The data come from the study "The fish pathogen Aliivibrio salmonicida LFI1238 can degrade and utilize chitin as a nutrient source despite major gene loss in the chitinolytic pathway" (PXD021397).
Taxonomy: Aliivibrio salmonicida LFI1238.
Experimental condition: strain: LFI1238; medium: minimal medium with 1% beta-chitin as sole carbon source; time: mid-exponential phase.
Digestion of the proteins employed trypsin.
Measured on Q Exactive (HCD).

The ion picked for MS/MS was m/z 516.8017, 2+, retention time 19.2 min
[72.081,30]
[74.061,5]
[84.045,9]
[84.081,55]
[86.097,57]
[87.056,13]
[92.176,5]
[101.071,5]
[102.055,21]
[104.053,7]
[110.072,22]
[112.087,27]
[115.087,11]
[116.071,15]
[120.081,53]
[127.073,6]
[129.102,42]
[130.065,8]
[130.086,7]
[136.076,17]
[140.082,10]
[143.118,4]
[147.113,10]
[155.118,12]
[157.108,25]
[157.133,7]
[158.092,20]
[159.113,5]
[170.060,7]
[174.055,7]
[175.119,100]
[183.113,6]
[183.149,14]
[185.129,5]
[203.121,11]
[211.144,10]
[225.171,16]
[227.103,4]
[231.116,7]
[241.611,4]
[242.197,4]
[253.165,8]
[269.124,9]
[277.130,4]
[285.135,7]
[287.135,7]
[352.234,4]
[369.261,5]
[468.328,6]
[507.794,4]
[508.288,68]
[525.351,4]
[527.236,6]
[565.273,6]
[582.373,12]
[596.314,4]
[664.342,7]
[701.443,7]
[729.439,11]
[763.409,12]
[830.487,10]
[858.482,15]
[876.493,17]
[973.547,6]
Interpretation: RLVVGGFER
Match confidence: 99%
Next best: -
Theoretical neutral mass: 1031.5876 Da; Share of listed intensity explained: 58%; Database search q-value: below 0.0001; Precursor neutral mass: 1031.589 Da; Stretches of unproven order: none
Fragment matches: immonium V (72.081) | immonium E-H2O (84.045) | immonium L/I (86.097) | immonium E (102.055) | immonium R-NH3 (112.087) | immonium F (120.081) | y1-H2O (157.108) | y1-NH3 (158.092) | y1 (175.119) | a2 (242.197) | b2-NH3 (253.165) | y2-NH3 (287.135) | b3-NH3 (352.234) | b3 (369.261) | b4 (468.328) | prec-H2O^2+ (507.794) | prec-NH3^2+ (508.288) | b5 (525.351) | y5 (565.273) | b6 (582.373) | y6 (664.342) | a7 (701.443) | b7 (729.439) | y7 (763.409) | a8 (830.487) | b8 (858.482) | y8 (876.493)